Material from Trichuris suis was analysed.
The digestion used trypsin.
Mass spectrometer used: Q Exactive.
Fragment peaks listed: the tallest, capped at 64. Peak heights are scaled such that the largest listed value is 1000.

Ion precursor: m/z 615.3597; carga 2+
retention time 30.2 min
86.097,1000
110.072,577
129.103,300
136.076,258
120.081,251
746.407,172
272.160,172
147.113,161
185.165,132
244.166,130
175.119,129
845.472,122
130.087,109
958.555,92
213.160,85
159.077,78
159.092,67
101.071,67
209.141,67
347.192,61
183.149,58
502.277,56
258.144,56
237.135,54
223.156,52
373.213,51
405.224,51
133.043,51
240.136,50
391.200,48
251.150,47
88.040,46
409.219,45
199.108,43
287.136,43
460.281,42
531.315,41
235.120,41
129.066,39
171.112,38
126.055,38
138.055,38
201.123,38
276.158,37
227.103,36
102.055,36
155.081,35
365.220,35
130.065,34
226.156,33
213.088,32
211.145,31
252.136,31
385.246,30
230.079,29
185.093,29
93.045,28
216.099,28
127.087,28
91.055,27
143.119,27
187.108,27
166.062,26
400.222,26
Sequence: TGILVSQALAEK (99%)
PTMs: none
Mass error: +1.7 ppm
Share of listed intensity explained: 54%
Order not fixed by the main ion series: T1-G2, S6-Q7
Assigned peaks:
- immonium L/I, 86.097
- y1-H2O, 129.103
- y7, 746.407
- b3, 272.160
- y1, 147.113
- LV-CO internal, 185.165
- a3, 244.166
- y8, 845.472
- y1-NH3, 130.087
- y9, 958.555
- LV internal, 213.160
- b2, 159.077
- immonium Q, 101.071
- y3, 347.192
- y2-H2O, 258.144
- SQA internal, 287.136
- y4, 460.281
- y5, 531.315
- GI internal, 171.112
- y2, 276.158
- immonium E, 102.055
- b4, 385.246
- SQ internal, 216.099
- GI-CO internal, 143.119
- VS internal, 187.108
- SQAL internal, 400.222